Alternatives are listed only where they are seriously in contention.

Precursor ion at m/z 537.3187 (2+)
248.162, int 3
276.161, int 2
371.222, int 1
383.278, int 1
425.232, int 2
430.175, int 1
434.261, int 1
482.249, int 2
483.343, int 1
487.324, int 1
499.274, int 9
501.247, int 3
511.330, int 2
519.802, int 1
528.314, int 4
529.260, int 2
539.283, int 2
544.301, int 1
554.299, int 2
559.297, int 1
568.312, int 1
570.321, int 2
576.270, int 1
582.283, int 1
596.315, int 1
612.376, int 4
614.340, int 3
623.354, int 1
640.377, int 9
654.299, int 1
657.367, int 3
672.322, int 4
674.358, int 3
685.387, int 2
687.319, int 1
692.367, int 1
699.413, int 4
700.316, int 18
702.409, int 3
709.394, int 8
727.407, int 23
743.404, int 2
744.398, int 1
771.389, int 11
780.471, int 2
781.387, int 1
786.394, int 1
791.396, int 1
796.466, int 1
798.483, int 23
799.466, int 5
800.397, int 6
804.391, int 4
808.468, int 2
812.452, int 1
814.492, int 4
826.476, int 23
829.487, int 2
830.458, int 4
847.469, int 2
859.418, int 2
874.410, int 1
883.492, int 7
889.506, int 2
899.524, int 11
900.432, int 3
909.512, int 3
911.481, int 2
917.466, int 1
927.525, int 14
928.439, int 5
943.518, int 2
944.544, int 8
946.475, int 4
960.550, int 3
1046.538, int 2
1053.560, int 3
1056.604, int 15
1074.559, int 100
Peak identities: 248.162: y2 +TK, 434.261: y4 +SV, 847.469: y7 +RQE, 960.550: y8 +L, 383.278: b3 +LLR, 511.330: b4 +Q, 640.377: b5 +E, 727.407: b6 +S, 826.476: b7 +V, 927.525: b8 +T, 943.518: y8-NH3, 623.354: b5-NH3, 709.394: b6-H2O, 808.468: b7-H2O, 909.512: b8-H2O, 483.343: a4, 699.413: a6, 798.483: a7, 528.314: parent-H2O++
Leading candidate: LLRQESVTK
ID confidence: very high
Elemental formula: C46H84N14O15; Monoisotopic mass: 1072.6241 Da; Error: -1.1 ppm; Matched intensity: 30%; Protein match: Cullin-5 (Cul5, Q9D5V5); Protein positions: 29-37; Observed mass: 1072.623 Da; Order not fixed by the main ion series: none

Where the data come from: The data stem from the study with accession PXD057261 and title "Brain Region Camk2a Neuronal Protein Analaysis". Organism: Mus musculus. Brain tissue sonicated in urea/SDS lysis buffer, lipid and nucleic acid removal, pre-clearing, enrichment of azide-labelled proteins on DBCO agarose beads, digestion, desalting; nanoElute C18 25 cm, 32 min gradient, timsTOF Pro DDA-PASEF. Sample conditions: extract: BONCAT-labelled protein enrichment (DBCO beads). Digestion of the proteins employed trypsin. MS instrument: timsTOF Pro.